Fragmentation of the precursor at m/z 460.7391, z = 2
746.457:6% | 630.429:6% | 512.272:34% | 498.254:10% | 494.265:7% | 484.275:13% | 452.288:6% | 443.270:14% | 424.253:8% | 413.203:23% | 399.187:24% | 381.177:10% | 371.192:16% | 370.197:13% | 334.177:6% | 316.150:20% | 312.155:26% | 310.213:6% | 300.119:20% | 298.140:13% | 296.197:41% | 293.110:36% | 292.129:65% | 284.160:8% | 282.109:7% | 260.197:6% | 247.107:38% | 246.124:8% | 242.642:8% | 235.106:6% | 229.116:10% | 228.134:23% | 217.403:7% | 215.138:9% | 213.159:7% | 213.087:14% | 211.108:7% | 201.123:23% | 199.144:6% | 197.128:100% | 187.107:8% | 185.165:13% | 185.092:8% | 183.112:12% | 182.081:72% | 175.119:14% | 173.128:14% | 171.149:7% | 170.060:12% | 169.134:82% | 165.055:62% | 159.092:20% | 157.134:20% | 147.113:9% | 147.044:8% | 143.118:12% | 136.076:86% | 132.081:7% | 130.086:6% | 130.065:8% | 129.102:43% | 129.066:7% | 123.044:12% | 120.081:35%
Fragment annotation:
  136.076 immonium Y
  173.128 a2
  182.081 y1
  183.112 b2-H2O
  201.123 b2
  282.109 int(SDP-H2O)
  292.129 y2-H2O
  293.110 y2-NH3
  296.197 int(PVV)
  298.140 b3-H2O
  300.119 int(SDP)
  312.155 int(DPV)
  316.150 b3
  399.187 int(SDPV)
  413.203 b4
  424.253 int(PVVQ)
  484.275 a5
  494.265 b5-H2O
  512.272 b5
Proposed peptide: ISDPVVQY
Assignment confidence: 99%
Alternatives: nothing close
PTMs: none; Chemical formula: C42H65N9O14; Calculated mass: 919.4651 Da; Error: -1.6 ppm; Intensity explained: 42%; Neutral mass: 919.464 Da; Specificity: one end was not made by the enzyme; Residues whose order the peaks leave open: I1-S2, V6-Q7

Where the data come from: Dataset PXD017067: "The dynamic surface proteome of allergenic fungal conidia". Experimental condition: organism: Alternaria alternata; material: resting conidia. Protease for the digest: trypsin. The instrument was Q Exactive.